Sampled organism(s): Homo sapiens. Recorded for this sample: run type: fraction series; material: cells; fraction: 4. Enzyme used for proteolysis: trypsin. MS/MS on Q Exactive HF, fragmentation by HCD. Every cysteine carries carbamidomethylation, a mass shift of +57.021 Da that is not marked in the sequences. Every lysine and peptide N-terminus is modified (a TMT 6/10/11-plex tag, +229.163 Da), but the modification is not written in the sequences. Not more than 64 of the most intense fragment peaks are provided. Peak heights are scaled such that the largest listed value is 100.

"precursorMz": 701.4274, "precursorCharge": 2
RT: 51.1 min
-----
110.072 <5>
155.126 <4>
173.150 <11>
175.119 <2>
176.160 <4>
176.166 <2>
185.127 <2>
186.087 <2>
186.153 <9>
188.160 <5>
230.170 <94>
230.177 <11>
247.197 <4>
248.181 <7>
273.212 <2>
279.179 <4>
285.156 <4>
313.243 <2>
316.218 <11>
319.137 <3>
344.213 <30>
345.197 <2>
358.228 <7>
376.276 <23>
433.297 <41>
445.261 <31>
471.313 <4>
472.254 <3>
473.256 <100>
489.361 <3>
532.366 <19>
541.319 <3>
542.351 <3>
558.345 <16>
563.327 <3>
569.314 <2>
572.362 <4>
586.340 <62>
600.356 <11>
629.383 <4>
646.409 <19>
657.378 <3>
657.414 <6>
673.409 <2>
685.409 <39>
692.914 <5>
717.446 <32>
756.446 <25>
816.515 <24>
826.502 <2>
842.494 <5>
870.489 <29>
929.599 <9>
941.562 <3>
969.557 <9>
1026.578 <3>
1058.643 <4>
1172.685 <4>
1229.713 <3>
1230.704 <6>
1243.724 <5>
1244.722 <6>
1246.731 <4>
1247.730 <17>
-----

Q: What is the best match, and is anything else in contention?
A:
1. NEIVANVGK (prob. 99%)

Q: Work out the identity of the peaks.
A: AN internal = 186.087 | intact tag = 230.170 | VAN internal = 285.156 | a1 = 316.218 | b1 = 344.213 | y1 = 376.276 | y2 = 433.297 | a2 = 445.261 | b2 = 473.256 | y3 = 532.366 | a3 = 558.345 | b3-17 = 569.314 | b3 = 586.340 | y4-17 = 629.383 | y4 = 646.409 | a4 = 657.414 | b4 = 685.409 | precursor-17^2 = 692.914 | y5 = 717.446 | b5 = 756.446 | y6 = 816.515 | a6 = 842.494 | b6 = 870.489 | y7 = 929.599 | a7 = 941.562 | b7 = 969.557 | b8 = 1026.578 | y8 = 1058.643

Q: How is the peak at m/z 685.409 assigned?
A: m/z 685.409, ion b4, the first 4 residues (NEIV), charge 1+.